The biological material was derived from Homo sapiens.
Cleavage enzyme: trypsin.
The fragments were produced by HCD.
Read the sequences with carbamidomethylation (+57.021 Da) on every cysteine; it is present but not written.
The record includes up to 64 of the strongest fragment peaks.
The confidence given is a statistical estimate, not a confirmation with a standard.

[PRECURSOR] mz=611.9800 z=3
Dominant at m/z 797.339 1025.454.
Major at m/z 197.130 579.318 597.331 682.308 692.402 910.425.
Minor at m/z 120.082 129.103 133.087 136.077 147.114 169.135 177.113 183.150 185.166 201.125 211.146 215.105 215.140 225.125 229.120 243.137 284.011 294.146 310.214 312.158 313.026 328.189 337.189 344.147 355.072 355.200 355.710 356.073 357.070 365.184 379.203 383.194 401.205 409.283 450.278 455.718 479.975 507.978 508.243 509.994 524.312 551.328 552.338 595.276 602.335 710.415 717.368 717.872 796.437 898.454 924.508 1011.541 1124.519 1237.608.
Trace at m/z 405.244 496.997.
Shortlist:
1. ELSAPVIVDIDSSETMK, confident
PTMs: none | Formula: C78H132N18O30S | Monoisotopic mass: 1832.9077 Da | Precursor mass error: +5.7 ppm | Measured neutral mass: 1832.918 Da
Peak identities:
y1: 147.114
y3: 379.203
y4: 508.243
y5: 595.276
y6: 682.308
y7: 797.339
y8: 910.425
y8²⁺: 455.718
y9: 1025.454
y10: 1124.519
y11: 1237.608
y13²⁺: 717.368
b2: 243.137
b4: 401.205
b6: 597.331
b7: 710.415
b9: 924.508
y1-H2O: 129.103
b2-H2O: 225.125
b3-H2O: 312.158
b4-H2O: 383.194
b6-H2O: 579.318
b7-H2O: 692.402
a2: 215.140
int. PV-CO: 169.135
int. PV: 197.130
int. LS: 201.125
int. VD: 215.105
int. DI: 229.120
int. PVI: 310.214
int. IVD: 328.189
int. DID: 344.147
int. SAPV: 355.200
int. PVIV: 409.283
int. PVIVD: 524.312
y13²⁺ 13C: 717.872